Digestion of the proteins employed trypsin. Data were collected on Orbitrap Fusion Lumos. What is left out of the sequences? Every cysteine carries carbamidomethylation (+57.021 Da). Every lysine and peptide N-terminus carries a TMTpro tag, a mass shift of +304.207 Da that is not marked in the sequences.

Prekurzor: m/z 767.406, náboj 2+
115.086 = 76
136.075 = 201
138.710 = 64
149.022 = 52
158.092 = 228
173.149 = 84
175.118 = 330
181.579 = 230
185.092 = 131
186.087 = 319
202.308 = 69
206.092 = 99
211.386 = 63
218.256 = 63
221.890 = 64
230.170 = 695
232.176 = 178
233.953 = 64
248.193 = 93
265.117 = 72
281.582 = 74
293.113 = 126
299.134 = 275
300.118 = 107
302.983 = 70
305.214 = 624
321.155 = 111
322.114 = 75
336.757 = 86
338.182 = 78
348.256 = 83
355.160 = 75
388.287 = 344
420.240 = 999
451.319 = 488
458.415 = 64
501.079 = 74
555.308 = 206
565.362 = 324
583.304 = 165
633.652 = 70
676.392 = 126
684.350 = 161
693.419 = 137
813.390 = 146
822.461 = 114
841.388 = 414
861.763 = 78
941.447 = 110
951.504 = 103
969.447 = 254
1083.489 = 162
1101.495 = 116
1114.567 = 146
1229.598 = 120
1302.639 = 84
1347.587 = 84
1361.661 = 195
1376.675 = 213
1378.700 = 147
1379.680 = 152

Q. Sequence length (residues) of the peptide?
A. The peptide is 7 residues long.

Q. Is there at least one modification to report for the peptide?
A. No, nothing to report.

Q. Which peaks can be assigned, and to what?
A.
451.319  y1 +K
565.362  y2 +N
693.419  y3 +Q
822.461  y4 +E
951.504  y5 +E
1114.567  y6 +Y
420.240  b1 +D
583.304  b2 +Y
841.388  b4 +EE
969.447  b5 +Q
1083.489  b6 +N
676.392  y3-NH3
555.308  a2
684.350  a3
813.390  a4
941.447  a5
136.075  immonium Y
305.214  intact tag

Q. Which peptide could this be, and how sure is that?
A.
1. DYEEQNK (confidence 0.99)

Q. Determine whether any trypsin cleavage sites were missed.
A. None.